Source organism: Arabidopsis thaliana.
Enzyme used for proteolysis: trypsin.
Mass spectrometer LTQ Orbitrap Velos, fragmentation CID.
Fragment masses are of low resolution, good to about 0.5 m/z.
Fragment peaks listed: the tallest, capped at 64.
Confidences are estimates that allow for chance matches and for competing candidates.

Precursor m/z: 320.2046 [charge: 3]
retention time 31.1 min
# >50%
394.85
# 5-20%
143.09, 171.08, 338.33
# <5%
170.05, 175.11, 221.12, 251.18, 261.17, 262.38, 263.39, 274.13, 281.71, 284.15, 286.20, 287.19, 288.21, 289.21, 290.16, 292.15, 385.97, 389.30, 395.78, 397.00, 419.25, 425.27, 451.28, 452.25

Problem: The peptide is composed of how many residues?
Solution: The peptide is 8 residues long.

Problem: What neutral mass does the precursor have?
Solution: The calculation (m/z − 1.00728) × 3 returns 957.592 Da.

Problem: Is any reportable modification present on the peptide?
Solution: Negative.

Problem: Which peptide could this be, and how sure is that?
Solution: GLLLHIHR 99%

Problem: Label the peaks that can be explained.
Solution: y4 2+ (281.71); y5 2+ (338.33); y6 2+ (394.85); y7 2+ (451.28); b2 (171.08); a2 (143.09)

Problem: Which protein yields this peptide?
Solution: Ribulose bisphosphate carboxylase large chain (rbcL, O03042), residues 288 to 295.

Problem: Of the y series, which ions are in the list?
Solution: y4, y5, y6 and y7.

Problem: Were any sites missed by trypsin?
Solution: The peptide contains none.

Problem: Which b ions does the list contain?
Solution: b2.